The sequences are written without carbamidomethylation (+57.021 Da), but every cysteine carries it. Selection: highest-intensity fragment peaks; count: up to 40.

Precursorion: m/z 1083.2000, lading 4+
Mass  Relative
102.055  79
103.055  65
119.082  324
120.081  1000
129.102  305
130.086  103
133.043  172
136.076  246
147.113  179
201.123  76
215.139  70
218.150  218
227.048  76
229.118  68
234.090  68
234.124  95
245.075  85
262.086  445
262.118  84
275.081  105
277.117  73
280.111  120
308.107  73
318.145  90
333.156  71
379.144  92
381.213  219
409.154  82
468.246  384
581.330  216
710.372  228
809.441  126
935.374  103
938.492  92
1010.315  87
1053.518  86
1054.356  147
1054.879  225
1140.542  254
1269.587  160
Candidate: TCNCETEDYGEKFDENDVITCFANFESDEVELSYAK at M+1 0.80
Observed mass: 4328.771 Da (M+1 peak)
Ions assigned:
m/z 102.055: imm(E)
m/z 120.081: imm(F)
m/z 129.102: y1-H2O
m/z 130.086: y1-NH3
m/z 133.043: imm(C(cam))
m/z 136.076: imm(Y)
m/z 147.113: y1
m/z 201.123: y2-NH3
m/z 215.139: IT internal
m/z 218.150: y2
m/z 229.118: EV internal
m/z 234.090: a2
m/z 234.124: NF-CO internal
m/z 245.075: ED internal
m/z 262.086: b2
m/z 262.118: NF internal
m/z 275.081: CN internal
m/z 277.117: FE internal
m/z 280.111: CF-CO internal
m/z 308.107: CF internal
m/z 333.156: FAN internal
m/z 379.144: CFA internal
m/z 381.213: y3
m/z 409.154: TCF internal
m/z 468.246: y4
m/z 581.330: y5
m/z 710.372: y6
m/z 809.441: y7
m/z 938.492: y8
m/z 1010.315: b8
m/z 1053.518: y9
m/z 1140.542: y10
m/z 1269.587: y11

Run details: The sample comes from Homo sapiens. Conditions of this sample: material: peripheral blood mononuclear cells; treatment: inflammatory stimulation; extract: nuclear proteins; method: Q Exactive LC-MS/MS. Protease for the digest: trypsin. Fragmentation: HCD.